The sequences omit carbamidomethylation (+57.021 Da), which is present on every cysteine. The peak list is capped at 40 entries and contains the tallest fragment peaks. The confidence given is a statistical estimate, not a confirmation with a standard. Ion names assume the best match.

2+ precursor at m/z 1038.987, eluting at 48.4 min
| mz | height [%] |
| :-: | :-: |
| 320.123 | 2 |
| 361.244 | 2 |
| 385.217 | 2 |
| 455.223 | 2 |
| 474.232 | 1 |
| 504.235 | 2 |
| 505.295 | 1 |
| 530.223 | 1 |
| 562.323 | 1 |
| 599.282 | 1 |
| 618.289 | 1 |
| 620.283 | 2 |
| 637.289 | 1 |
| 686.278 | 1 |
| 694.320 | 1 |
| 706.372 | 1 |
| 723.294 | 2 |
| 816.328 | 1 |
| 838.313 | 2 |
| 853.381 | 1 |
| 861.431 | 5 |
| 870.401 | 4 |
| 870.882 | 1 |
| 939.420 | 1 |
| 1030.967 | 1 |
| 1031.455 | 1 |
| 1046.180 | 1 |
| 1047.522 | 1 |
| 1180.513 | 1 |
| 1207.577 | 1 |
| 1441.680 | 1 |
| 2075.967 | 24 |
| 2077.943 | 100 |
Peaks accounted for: b3-H2O 320.12, y3 361.24, y5 505.30, y6 562.32, b6-H2O 618.29, b8-NH3 853.38, y9 861.43, b8 870.40, y12 1207.58, y14 1441.68
Candidate: SSYNALYACSVGNQGSGTIK
Estimated confidence: fairly confident, 90%
Not ruled out: nothing close
Calculated mass: 2075.9582 Da; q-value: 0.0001; Protein's organism: Flavobacterium johnsoniae

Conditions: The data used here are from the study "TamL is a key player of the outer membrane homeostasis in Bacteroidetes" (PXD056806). Sample: Flavobacterium johnsoniae. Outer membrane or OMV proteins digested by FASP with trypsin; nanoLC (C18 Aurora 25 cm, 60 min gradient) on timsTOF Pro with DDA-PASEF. Recorded for this sample: medium: CYE medium. Peptides were generated by digestion with trypsin. Instrument: timsTOF Pro.